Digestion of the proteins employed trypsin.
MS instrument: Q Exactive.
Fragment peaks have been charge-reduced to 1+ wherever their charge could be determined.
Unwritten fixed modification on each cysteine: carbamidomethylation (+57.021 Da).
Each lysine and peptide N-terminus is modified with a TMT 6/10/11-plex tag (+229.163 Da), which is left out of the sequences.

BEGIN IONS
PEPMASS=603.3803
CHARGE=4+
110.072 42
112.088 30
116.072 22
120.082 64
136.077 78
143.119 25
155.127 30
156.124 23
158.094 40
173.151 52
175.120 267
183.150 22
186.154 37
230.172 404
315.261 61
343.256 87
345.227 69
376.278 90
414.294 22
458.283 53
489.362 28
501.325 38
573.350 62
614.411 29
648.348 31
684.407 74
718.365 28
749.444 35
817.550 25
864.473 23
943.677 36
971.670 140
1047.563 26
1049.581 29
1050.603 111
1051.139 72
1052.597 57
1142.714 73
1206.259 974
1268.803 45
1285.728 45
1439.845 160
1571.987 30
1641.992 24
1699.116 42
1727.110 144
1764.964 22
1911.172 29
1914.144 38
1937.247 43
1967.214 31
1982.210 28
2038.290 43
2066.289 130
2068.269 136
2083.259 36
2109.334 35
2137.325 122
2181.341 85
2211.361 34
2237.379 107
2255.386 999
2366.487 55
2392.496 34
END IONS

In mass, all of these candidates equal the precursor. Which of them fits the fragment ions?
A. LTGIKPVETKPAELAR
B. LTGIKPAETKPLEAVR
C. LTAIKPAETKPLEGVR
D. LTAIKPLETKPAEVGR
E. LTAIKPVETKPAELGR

Selected: B, LTGIKPAETKPLEAVR. Matched b and y ions per candidate: 8 for A, 16 for B, 5 for C, 4 for D and 7 for E.

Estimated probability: 99%
Peaks accounted for: 112.088: imm. R-NH3 | 158.094: y1-NH3 | 175.120: y1 | 230.172: whole tag | 315.261: a1 | 343.256: b1 | 345.227: y3 | 501.325: b3 | 614.411: b4 | 684.407: y6 | 943.677: a5 | 971.670: b5 | 1142.714: y8 | 1268.803: b8 | 1439.845: y11 | 1699.116: a10 | 1727.110: b10 | 1937.247: b12 | 1967.214: y14 | 2038.290: a13 | 2066.289: b13 | 2068.269: y15 | 2109.334: a14 | 2137.325: b14